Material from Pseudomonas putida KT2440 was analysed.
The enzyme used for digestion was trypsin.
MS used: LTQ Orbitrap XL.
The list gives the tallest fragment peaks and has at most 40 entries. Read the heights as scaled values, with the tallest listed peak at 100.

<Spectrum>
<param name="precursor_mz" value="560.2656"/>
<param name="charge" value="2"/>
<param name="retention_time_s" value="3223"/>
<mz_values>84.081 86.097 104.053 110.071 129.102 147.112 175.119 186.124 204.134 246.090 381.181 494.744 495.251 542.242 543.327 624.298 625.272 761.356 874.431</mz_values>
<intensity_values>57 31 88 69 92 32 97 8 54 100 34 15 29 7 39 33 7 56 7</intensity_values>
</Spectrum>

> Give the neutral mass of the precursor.
Take the m/z, subtract 1.00728, multiply what remains by 2, and you get 1118.517 Da.

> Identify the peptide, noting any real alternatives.
MNLHEYQGK
Est. probability: 0.99

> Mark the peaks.
84.081 immonium K-NH3, 86.097 immonium L/I, 104.053 immonium M, 110.071 immonium H, 129.102 y(1)-H2O, 147.112 y(1), 186.124 y(2)-H2O, 204.134 y(2), 246.090 b(2), 381.181 y(6) 2+, 494.744 y(8) 2+, 495.251 y(4), 624.298 y(5), 625.272 b(5), 761.356 y(6), 874.431 y(7)

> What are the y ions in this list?
y1, y2, y4, y5, y6, y7 and y8.

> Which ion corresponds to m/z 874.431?
Peak at m/z 874.431, assigned y(7): the last 7 residues (LHEYQGK), charge 1+.

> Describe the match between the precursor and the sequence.
The error is -1.1 ppm relative to the theoretical m/z of 560.2662.